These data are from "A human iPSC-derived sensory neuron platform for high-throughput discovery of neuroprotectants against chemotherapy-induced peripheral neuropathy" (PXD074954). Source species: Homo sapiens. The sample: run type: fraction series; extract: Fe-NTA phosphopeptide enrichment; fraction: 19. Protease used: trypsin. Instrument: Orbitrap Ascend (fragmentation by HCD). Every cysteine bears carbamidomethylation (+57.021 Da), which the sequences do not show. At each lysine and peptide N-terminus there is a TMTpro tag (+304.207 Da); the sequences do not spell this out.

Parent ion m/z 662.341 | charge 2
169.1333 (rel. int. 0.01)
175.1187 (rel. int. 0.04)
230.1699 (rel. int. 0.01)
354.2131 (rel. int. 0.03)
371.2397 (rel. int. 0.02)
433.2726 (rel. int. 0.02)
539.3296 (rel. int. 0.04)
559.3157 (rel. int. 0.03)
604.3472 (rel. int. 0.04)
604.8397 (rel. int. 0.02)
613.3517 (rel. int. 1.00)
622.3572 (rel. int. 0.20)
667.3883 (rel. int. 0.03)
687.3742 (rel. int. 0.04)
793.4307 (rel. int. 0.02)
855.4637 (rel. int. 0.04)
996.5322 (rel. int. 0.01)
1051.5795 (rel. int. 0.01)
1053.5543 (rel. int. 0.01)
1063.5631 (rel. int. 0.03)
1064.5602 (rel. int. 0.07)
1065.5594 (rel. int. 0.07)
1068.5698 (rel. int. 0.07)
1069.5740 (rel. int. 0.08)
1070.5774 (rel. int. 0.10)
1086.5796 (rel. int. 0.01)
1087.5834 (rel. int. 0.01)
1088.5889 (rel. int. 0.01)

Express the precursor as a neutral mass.
It comes to 1322.667 Da, via (m/z − 1.00728) × 2.

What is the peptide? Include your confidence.
* QGS(ph)QPAPVR [99%]

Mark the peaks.
613.3517: precursor-H3PO4++; 539.3296: y5; 687.3742: b4-H3PO4; 855.4637: b6-H3PO4; 175.1187: y1; 354.2131: y3-NH3; 559.3157: b3-H3PO4; 667.3883: y6; 793.4307: y8-H3PO4; 433.2726: b1; 371.2397: y3; 1051.5795: b8-H3PO4